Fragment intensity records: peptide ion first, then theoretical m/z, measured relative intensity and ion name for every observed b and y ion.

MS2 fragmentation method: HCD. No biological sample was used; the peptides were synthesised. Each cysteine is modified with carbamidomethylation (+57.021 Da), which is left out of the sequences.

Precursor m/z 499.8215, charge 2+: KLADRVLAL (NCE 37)
132.102 12 y1
203.139 8 y2
242.186 4 b2
292.679 4 b5++
342.214 2 b6++
398.756 5 b7++
428.250 2 b4
434.274 3 b8++
571.393 21 y5
584.352 4 b5
683.420 3 b6
686.420 10 y6
757.457 100 y7
796.504 4 b7
867.541 3 b8
870.541 70 y8

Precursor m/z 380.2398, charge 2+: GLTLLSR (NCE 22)
171.113 25 b2
175.119 4 y1
244.663 3 y4++
262.151 15 y2
272.160 15 b3
295.187 14 y5++
375.235 69 y3
385.245 2 b4
488.319 41 y4
589.367 100 y5

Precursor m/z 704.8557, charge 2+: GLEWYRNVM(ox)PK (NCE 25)
147.113 6 y1
171.113 9 b2
244.166 100 y2
300.155 6 b3
391.201 12 y3
486.235 3 b4
509.759 6 b8++
555.282 24 y8++
583.277 6 b9++
619.803 12 y9++
760.413 6 y6
919.442 3 b7
923.477 9 y7
1018.510 15 b8
1109.556 6 y8
1165.546 79 b9

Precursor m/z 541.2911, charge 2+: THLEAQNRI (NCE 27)
239.114 79 b2
352.198 25 b3
402.246 3 y3
475.744 5 b8++
481.241 8 b4
490.767 32 y8++
530.305 6 y4
552.278 3 b5
601.342 19 y5
680.336 1 b6
730.384 47 y6
843.468 100 y7

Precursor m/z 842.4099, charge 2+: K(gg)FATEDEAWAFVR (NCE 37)
175.119 36 y1
274.187 7 y2
390.214 13 b2
421.256 13 y3
461.251 28 b3
492.293 20 y4
678.372 15 y5
749.409 34 y6
878.452 43 y7
993.479 34 y8
1006.448 3 b8
1122.521 27 y9
1223.569 55 y10
1294.606 100 y11
1441.675 29 y12

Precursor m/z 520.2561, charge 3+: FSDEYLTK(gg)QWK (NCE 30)
147.113 43 y1
235.108 19 b2
333.192 34 y2
350.135 9 b3
352.198 4 y4++
402.722 19 y5++
459.264 5 y6++
461.251 26 y3
479.177 15 b4
540.795 9 y7++
642.241 18 b5
662.830 6 y9++
703.389 56 y4
706.346 14 y10++
804.436 100 y5
917.520 36 y6
1080.584 13 y7

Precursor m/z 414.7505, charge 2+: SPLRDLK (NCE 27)
147.113 21 y1
185.092 3 b2
260.197 68 y2
285.156 1 b5++
371.235 19 y6++
454.277 2 b4
531.325 3 y4
569.304 100 b5
644.409 10 y5
682.388 16 b6
741.462 4 y6

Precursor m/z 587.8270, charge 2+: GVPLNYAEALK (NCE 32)
147.113 9 y1
157.097 7 b2
254.150 2 b3
260.197 4 y2
331.234 7 y3
460.277 6 y4
461.256 1 y8++
509.782 100 y9++
531.314 12 y5
694.377 18 y6
808.420 78 y7
921.504 37 y8
1018.557 29 y9

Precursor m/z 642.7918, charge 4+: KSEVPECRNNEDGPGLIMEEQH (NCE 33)
156.077 100 y1
173.092 3 b3++
216.134 3 b2
284.135 8 y2
337.134 7 y5++
345.177 3 b3
393.676 3 y6++
413.178 11 y3
444.245 11 b4
527.255 3 y9++
542.221 22 y4
607.783 3 b10++
672.304 4 b11++
673.261 48 y5
729.818 8 b12++
758.328 22 b13++
762.344 1 b20+++
786.345 16 y6
835.365 37 b15++
869.894 2 y15++
891.907 20 b16++
899.429 2 y7
948.449 3 b17++
956.451 1 y8

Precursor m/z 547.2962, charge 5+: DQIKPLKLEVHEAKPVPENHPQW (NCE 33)
205.097 35 y1
244.093 100 b2
333.156 5 y2
357.177 16 b3
430.208 40 y3
434.591 3 b11+++
454.206 33 y7++
468.797 2 b8++
477.605 2 b12+++
501.284 4 b13+++
533.319 4 b9++
543.982 8 b14+++
567.267 2 y4
576.333 7 b15+++
582.853 1 b10++
609.356 11 b16+++
651.382 6 b11++
680.022 2 y17+++
681.310 4 y5
684.721 1 b18+++
695.409 2 b6
715.904 5 b12++
722.735 4 b19+++
750.067 7 y19+++
751.422 9 b13++
768.422 4 b20+++
810.353 4 y6
815.470 7 b14++
823.504 2 b7
907.406 21 y7
913.530 2 b16++
955.481 1 y16++
1019.529 1 y17++
1103.527 3 y9